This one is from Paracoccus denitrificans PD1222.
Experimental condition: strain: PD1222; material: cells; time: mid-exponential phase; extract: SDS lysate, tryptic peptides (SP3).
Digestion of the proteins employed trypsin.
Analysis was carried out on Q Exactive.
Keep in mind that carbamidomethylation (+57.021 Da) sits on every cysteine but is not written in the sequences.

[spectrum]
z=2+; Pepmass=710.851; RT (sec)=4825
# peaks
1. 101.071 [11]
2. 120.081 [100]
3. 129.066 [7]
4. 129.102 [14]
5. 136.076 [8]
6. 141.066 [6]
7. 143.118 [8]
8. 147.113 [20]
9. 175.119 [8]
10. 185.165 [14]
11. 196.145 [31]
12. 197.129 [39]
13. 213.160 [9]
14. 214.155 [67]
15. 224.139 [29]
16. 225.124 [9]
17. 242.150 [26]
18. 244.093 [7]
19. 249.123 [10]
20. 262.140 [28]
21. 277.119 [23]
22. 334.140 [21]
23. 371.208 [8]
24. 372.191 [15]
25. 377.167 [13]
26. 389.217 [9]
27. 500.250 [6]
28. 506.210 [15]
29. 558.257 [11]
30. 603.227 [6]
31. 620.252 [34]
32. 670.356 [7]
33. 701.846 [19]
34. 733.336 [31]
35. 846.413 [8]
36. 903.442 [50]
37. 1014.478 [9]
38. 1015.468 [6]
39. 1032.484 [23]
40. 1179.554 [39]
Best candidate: QLFEGLLNEDDK - 99%
Chemical formula: C62H97N15O23
Bonds covered: 10 of 11
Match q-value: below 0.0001
Neutral mass: 1419.687 Da
Stretches of unproven order: Q1-L2
Assignments: a1 (101.071); imm(F) (120.081); y1-H2O (129.102); y1 (147.113); a2 (214.155); b2-H2O (224.139); b2-NH3 (225.124); b2 (242.150); internal-NE (244.093); internal-FE-CO (249.123); y2 (262.140); internal-FE (277.119); internal-FEG (334.140); b3-H2O (371.208); b3-NH3 (372.191); y3 (377.167); b3 (389.217); b4-H2O (500.250); y4 (506.210); b5-NH3 (558.257); y5-NH3 (603.227); y5 (620.252); b6-H2O (670.356); precursor-H2O++ (701.846); y6 (733.336); y7 (846.413); y8 (903.442); y9-H2O (1014.478); y9 (1032.484); y10 (1179.554)